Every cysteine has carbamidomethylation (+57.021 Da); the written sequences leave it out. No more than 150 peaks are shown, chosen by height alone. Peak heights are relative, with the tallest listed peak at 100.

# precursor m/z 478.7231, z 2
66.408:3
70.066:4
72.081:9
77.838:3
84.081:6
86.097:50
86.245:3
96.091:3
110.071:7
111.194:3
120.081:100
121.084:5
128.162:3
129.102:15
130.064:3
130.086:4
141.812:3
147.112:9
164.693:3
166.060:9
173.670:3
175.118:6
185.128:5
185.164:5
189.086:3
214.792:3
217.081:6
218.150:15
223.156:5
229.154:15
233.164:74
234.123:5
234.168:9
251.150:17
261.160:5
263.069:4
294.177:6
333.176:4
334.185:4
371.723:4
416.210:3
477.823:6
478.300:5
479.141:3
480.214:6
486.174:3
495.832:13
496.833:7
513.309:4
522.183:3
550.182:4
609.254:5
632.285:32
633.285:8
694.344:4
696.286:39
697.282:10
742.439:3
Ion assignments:
- y1, 147.112
- y2, 218.150
- y3, 333.176
- y5, 609.254
- y6, 696.286
- b2, 261.160
- y1-H2O, 129.102
- y1-NH3, 130.086
- y6-CH4SO, 632.285
- a2, 233.164
- int. SE-CO, 189.086
- int. SE, 217.081
- int. M(ox)D, 263.069
- int. SEM(ox)D, 479.141
- immonium K-NH3, 84.081
- immonium L/I, 86.097
- immonium F, 120.081
- immonium F M+1, 121.084
- a2 M+1, 234.168
- y6-CH4SO M+1, 633.285
Candidate: FISEM(ox)DAK
Posterior probability: 0.99
Alternatives: n/a
Formula: C41H65N9O15S; Bonds covered: 5 of 7; Source protein: ATP citrate synthase (ASPBRDRAFT_113999, A0A1L9V0K1); Residues: 304-311

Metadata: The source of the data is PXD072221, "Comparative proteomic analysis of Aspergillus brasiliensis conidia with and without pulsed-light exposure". The analysed material came from Aspergillus brasiliensis CBS 101740. The sample: strain: CBS 101740; material: conidia; treatment: pulsed light; dose: 1.24 J/cm2. Digestion protease: trypsin. Instrument of acquisition: Q Exactive HF.